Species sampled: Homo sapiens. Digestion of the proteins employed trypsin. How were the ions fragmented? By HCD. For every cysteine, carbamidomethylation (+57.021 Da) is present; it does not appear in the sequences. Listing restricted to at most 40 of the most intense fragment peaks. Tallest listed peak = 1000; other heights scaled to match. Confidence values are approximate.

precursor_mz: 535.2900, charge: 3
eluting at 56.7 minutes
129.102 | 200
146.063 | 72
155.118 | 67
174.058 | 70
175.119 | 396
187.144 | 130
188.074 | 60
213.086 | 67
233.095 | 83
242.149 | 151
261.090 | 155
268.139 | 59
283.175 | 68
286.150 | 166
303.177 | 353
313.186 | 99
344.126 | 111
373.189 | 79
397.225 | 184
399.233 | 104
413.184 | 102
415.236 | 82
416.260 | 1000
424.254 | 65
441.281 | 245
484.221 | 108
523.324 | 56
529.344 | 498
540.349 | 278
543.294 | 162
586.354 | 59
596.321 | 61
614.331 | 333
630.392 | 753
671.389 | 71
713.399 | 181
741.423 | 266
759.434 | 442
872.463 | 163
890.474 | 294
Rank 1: [Carbamyl]-MKLQAVMETLLQR
Match confidence: confident
Modified residues: carbamylation on the N-terminus
Elemental formula: C68H122N20O20S2
Error: -6.5 ppm
Explained intensity: 65%
Bonds covered: 7 of 12
Species: Homo sapiens
Observed mass: 1602.848 Da
Residues the ladder does not order: M1-V6
Marked peaks: y1 (175.119), internal ME-CO (233.095), internal LQ (242.149), internal ME (261.090), y2-NH3 (286.150), y2 (303.177), internal LQA (313.186), y3-NH3 (399.233), y3 (416.260), internal KLQA (441.281), y4 (529.344), y5 (630.392), y6-H2O (741.423), y6 (759.434), y7-H2O (872.463), y7 (890.474)